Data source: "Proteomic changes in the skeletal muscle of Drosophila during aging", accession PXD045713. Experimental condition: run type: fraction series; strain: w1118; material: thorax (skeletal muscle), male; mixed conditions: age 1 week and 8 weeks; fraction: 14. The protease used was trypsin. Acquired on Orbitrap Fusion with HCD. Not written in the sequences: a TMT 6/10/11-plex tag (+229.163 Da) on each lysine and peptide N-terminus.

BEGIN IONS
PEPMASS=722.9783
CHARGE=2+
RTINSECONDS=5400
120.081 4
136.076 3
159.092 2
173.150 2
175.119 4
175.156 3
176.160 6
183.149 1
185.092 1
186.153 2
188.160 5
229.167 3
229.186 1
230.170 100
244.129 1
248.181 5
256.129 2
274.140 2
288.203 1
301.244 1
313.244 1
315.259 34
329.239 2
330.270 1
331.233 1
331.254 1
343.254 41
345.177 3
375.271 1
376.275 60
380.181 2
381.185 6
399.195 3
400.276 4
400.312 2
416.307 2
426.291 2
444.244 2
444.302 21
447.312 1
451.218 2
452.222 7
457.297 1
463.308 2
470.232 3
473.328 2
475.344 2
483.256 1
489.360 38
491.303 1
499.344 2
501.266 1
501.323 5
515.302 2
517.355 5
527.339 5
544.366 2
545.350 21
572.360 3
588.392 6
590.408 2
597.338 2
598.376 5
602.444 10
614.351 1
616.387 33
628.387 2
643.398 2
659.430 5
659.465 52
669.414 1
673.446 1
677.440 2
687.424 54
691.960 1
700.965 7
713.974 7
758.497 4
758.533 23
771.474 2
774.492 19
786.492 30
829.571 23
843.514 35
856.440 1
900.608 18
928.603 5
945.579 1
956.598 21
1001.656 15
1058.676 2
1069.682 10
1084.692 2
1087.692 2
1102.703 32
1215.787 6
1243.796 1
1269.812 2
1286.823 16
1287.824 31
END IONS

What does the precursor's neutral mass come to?
M = (m/z − 1.00728) × 2 = 1443.942 Da.

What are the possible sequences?
ITTAAVGILK
Reliability: 0.99

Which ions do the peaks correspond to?
376.275 [y1]; 489.360 [y2]; 602.444 [y3]; 659.465 [y4]; 758.533 [y5]; 829.571 [y6]; 900.608 [y7]; 1001.656 [y8]; 1102.703 [y9]; 343.254 [b1]; 444.302 [b2]; 545.350 [b3]; 616.387 [b4]; 687.424 [b5]; 786.492 [b6]; 843.514 [b7]; 956.598 [b8]; 1069.682 [b9]; 1084.692 [y9-H2O]; 426.291 [b2-H2O]; 527.339 [b3-H2O]; 598.376 [b4-H2O]; 669.414 [b5-H2O]; 315.259 [a1]; 416.307 [a2]; 517.355 [a3]; 588.392 [a4]; 659.430 [a5]; 758.497 [a6]; 928.603 [a8]; 713.974 [p-H2O^2]; 244.129 [int(TAA)]; 256.129 [int(TTA-H2O)]; 274.140 [int(TTA)]; 345.177 [int(TTAA)]; 230.170 [whole tag]

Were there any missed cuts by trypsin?
There are none.